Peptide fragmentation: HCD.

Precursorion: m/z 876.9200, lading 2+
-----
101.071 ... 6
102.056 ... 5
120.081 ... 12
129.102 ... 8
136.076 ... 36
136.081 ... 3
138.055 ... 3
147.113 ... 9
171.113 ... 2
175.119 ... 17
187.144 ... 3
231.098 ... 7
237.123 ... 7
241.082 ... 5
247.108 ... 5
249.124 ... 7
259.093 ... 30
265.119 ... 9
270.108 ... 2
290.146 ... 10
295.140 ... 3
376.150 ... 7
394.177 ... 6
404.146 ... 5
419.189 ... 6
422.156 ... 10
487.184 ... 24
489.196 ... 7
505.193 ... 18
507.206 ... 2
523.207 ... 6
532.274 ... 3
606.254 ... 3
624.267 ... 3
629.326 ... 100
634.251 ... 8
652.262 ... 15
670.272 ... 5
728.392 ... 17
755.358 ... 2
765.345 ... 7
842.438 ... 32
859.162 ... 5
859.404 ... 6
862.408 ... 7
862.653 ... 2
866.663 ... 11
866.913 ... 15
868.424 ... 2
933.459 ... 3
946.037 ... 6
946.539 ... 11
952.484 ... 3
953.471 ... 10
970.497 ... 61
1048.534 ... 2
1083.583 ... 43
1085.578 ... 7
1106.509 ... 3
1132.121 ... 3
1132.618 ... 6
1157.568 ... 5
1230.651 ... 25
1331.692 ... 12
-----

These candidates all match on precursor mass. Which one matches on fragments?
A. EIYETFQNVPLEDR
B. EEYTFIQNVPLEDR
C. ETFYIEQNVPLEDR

Select B (EEYTFIQNVPLEDR).

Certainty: probable
Assigned peaks: 629.326 is y5, 970.497 is y8, 1083.583 is y9, 136.076 is imm. Y, 842.438 is y7, 259.093 is b2, 1230.651 is y10, 505.193 is b4-H2O, 728.392 is y6, 175.119 is y1, 652.262 is b5-H2O, 1331.692 is y11, 120.081 is imm. F, 422.156 is b3, 953.471 is y8-NH3, 290.146 is y2, 265.119 is int(YT), 237.123 is int(YT-CO), 231.098 is a2, 765.345 is b6-H2O, 249.124 is int(TF), 523.207 is b4, 419.189 is y3, 101.071 is imm. Q, 241.082 is b2-H2O, 247.108 is int(YT-H2O), 670.272 is b5, 102.056 is a1, 404.146 is b3-H2O, 1106.509 is b9-H2O, 952.484 is y8-H2O, 532.274 is y4